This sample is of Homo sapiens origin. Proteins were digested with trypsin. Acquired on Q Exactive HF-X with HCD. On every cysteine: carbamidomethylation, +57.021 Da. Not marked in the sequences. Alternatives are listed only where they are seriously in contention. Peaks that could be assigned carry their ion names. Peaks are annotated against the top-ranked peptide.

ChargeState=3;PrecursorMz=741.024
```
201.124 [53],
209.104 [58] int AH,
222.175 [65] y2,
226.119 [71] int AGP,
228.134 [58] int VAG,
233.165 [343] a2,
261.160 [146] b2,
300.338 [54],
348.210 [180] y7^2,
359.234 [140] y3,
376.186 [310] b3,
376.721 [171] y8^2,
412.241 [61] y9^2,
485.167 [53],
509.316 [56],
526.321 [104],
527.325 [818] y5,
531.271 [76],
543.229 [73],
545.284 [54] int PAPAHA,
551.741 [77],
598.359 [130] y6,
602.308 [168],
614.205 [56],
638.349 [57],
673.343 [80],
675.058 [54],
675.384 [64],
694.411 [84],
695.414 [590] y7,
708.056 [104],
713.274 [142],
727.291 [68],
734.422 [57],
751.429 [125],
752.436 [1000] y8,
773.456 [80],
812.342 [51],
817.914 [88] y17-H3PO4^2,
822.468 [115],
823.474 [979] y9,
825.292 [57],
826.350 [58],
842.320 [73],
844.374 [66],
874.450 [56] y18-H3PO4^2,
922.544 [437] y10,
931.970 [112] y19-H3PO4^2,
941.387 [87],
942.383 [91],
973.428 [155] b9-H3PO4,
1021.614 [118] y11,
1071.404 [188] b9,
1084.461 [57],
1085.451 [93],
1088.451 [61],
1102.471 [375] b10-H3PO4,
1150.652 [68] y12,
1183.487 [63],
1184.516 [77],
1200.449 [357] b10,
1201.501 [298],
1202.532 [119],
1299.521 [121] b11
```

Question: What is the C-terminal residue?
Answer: Lysine, i.e. K.

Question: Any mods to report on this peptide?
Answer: Yes, the peptide has phosphorylation on S6 and a SILAC label on K21.

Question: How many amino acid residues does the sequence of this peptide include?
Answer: The peptide is 21 residues long.

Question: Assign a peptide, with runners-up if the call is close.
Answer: IFDLGS[+79.9663]DNEEVVAGPAPAHAK[+4.0251] (0.99)

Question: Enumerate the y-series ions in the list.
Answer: y2, y3, y5, y6, y7, y8, y9, y10, y11 and y12.

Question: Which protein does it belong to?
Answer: F-box/WD repeat-containing protein 5 (FBXW5, Q969U6), residues 279 to 299.